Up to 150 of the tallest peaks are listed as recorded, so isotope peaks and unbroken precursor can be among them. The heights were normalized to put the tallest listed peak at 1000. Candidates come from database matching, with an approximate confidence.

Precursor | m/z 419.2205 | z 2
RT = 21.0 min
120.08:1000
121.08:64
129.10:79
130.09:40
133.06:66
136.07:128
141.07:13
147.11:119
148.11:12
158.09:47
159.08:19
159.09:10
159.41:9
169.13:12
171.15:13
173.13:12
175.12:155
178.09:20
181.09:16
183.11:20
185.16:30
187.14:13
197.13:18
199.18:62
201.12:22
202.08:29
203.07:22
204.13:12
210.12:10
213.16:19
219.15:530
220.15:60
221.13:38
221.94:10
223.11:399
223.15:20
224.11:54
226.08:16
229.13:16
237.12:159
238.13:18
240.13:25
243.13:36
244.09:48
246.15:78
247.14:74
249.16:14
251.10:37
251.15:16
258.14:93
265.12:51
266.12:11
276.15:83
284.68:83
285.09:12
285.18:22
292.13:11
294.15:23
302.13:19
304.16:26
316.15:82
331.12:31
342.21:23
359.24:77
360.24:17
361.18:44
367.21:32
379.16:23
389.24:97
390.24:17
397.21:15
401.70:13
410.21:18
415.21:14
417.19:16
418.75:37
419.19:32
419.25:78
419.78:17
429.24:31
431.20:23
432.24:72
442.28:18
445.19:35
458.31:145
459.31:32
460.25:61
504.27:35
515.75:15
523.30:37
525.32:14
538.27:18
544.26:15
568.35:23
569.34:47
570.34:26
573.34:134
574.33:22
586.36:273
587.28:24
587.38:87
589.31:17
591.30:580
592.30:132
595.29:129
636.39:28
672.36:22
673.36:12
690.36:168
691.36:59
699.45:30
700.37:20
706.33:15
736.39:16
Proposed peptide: FVSDLEK (prob. 0.99)
Modifications: none
Chemical formula: C38H60N8O13
Bonds covered: 6 of 6
Protein match: Nuclear anchorage protein 1 (anc-1, Q9N4M4)
Organism: Caenorhabditis elegans
Measured neutral mass: 836.426 Da
Order taken from the database: none
Marked peaks: 120.08 imm F, 121.08 imm F M+1, 129.10 y(1)-18, 130.09 y(1)-17, 147.11 y(1), 148.11 y(1) M+1, 203.07 int. SD, 219.15 a(2), 220.15 a(2) M+1, 243.13 int. LE, 247.14 b(2), 258.14 y(2)-18, 276.15 y(2), 302.13 int. VSD, 316.15 int. SDL, 389.24 y(3), 390.24 y(3) M+1, 410.21 prec-18^2, 445.19 int. SDLE, 504.27 y(4), 591.30 y(5), 592.30 y(5) M+1, 672.36 y(6)-18, 673.36 y(6)-18 M+1, 690.36 y(6), 691.36 y(6) M+1

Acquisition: The sample was taken from Caenorhabditis elegans. Sample conditions: material: embryos; treatment: heat stress (26 °C); extract: GFP-Trap immunoprecipitation. Proteins were digested with trypsin. For these measurements the instrument was Orbitrap Exploris 480 and fragmentation was done by HCD.